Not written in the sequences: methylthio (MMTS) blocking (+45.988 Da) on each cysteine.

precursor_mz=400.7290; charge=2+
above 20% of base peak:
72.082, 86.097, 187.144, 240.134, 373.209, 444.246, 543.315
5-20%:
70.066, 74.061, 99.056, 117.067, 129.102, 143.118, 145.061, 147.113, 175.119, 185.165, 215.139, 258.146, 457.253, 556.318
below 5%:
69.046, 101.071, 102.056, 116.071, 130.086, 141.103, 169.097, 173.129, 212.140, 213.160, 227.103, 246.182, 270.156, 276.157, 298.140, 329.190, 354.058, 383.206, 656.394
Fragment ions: y1+ +K 147.11; y2+ +E 276.16; y3+ +P 373.21; y4+ +A 444.25; y5+ +V 543.32; y6+ +L 656.39; b2+ +GS 145.06; b3+ +L 258.15; y1-H2O+ 129.10; y1-NH3+ 130.09; b3-H2O+ 240.13; a2+ 117.07; internal AP-CO 141.10; internal AP 169.10; internal LV-CO 185.17; internal LV 213.16; internal PE 227.10; internal APE 298.14; imm. P 70.07; imm. V 72.08; imm. L/I 86.10; imm. E 102.06
Peptide: GSLVAPEK
Confidence in the match: firm
Lower-ranked matches: none found
Mods: none; Chemical formula: C35H61N9O12; Theoretical neutral mass: 799.4440 Da; Intensity explained: 76%; Bond coverage: 6 of 7; From protein: Alanine--tRNA ligase, mitochondrial (ALA1, P40825); Taxon: Saccharomyces cerevisiae

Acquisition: organism=Saccharomyces cerevisiae. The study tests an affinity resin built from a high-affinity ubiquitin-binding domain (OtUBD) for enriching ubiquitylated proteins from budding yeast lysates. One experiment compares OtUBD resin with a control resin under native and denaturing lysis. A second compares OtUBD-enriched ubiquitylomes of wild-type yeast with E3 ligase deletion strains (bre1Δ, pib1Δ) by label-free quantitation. Sample details: material: whole cell lysate, affinity pulldown eluate; medium: YPD; time: mid-exponential phase. The enzyme used for digestion was trypsin. The instrument used was Q Exactive.